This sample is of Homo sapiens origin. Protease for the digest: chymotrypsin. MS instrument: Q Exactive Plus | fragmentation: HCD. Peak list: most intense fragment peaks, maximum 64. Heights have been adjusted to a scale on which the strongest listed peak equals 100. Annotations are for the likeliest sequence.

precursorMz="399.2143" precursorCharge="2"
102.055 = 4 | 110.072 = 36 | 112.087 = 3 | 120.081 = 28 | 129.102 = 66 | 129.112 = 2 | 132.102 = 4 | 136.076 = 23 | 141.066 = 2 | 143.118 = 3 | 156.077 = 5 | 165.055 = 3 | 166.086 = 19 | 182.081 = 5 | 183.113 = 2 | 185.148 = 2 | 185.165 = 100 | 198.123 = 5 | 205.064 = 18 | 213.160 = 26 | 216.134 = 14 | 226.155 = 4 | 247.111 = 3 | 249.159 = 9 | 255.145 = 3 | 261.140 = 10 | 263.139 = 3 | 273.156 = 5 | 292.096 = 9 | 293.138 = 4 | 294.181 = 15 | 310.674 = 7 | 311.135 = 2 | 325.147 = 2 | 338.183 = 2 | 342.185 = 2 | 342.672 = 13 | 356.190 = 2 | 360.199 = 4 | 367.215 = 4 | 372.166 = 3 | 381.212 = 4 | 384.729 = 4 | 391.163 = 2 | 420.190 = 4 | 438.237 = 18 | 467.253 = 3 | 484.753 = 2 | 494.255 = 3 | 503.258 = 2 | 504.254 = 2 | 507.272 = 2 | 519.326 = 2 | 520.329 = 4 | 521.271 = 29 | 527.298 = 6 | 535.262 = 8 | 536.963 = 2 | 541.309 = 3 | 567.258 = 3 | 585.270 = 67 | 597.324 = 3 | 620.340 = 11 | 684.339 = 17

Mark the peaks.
{"166.086": "y1 +F", "294.181": "y2 +K", "381.212": "y3 +S", "438.237": "y4 +G", "585.270": "y5 +M(+15.99)", "293.138": "y5^2", "684.339": "y6 +V", "342.672": "y6^2", "213.160": "b2 +LV", "360.199": "b3 +M(+15.99)", "521.271": "y5-CH4SO", "567.258": "y5-H2O", "261.140": "y5-CH4SO^2", "620.340": "y6-CH4SO", "310.674": "y6-CH4SO^2", "342.185": "b3-H2O", "185.165": "a2", "367.215": "precursor-CH4SO^2", "198.123": "internal-SK-H2O", "205.064": "internal-M(+15.99)G", "216.134": "internal-SK", "247.111": "internal-VM(+15.99)", "255.145": "internal-GSK-H2O", "273.156": "internal-GSK", "292.096": "internal-M(+15.99)GS", "391.163": "internal-VM(+15.99)GS", "420.190": "internal-M(+15.99)GSK", "120.081": "immonium F"}

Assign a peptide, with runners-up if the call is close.
LVM(+15.99)GSKF [0.99]

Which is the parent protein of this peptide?
Band 4.1-like protein 1 (EPB41L1, Q9H4G0), residues 387 to 393.

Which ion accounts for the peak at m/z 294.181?
mz=294.181; ion=y2; description=the last 2 residues (KF), charge 1+

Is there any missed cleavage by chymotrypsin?
The missed-cleavage count is 1, with no cut after L1.